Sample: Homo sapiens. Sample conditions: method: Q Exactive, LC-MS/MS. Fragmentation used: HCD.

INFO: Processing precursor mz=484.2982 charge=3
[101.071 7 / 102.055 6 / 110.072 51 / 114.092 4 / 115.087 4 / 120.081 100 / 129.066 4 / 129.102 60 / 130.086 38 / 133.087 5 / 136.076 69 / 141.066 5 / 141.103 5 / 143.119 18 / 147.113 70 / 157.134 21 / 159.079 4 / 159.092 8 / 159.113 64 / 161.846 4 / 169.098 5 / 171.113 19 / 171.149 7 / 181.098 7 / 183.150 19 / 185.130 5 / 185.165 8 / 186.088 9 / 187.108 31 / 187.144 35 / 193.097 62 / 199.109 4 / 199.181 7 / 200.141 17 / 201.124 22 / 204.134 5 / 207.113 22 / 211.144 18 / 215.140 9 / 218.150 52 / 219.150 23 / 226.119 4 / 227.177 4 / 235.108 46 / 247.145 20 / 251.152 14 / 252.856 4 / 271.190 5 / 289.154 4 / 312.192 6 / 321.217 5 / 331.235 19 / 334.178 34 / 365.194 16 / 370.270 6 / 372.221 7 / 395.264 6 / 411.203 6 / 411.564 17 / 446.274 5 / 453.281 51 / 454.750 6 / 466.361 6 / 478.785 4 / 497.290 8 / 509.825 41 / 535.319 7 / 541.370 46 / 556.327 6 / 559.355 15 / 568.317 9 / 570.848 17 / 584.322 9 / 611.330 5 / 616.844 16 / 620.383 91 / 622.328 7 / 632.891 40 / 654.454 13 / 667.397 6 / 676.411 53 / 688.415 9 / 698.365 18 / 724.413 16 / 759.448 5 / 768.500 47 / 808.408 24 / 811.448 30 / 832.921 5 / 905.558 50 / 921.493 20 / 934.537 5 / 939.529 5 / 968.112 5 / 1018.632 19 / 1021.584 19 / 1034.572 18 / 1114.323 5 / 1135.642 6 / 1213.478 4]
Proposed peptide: VSFVIHNLPIIAK (prob. 99%)
Elemental formula: C70H115N17O16; Calculated mass: 1449.8708 Da; Matched intensity: 61%; Backbone bonds with an ion: 11 of 12; Protein match: Selenide, water dikinase 2 (SEPHS2, Q99611); Taxon: Homo sapiens; Order not shown by the fragments: P9-I10
Interpreted peaks: 120.081 immonium F, 147.113 y(1), 159.113 a(2), 129.102 y(1)-H2O, 676.411 y(12)²⁺, 218.150 y(2), 453.281 y(8)²⁺, 110.072 immonium H, 905.558 y(8), 768.500 y(7), 235.108 int(SF), 541.370 y(5), 509.825 y(9)²⁺, 632.891 y(11)²⁺, 130.086 y(1)-NH3, 334.178 b(3), 187.108 b(2), 219.150 int(FV-CO), 207.113 int(SF-CO), 201.124 y(2)-NH3, 157.134 int(IA-CO), 247.145 int(FV), 331.235 y(3), 183.150 int(LP-CO), 1018.632 y(9), 211.144 int(LP), 200.141 y(2)-H2O, 365.194 int(IHN), 559.355 y(10)²⁺, 251.152 int(IH), 654.454 y(6), 497.290 int(FVIH), 199.181 int(II-CO), 395.264 int(PIIA), 667.397 y(12)-H2O²⁺, 185.130 int(IA), 271.190 y(5)²⁺, 169.098 b(2)-H2O, 227.177 int(II)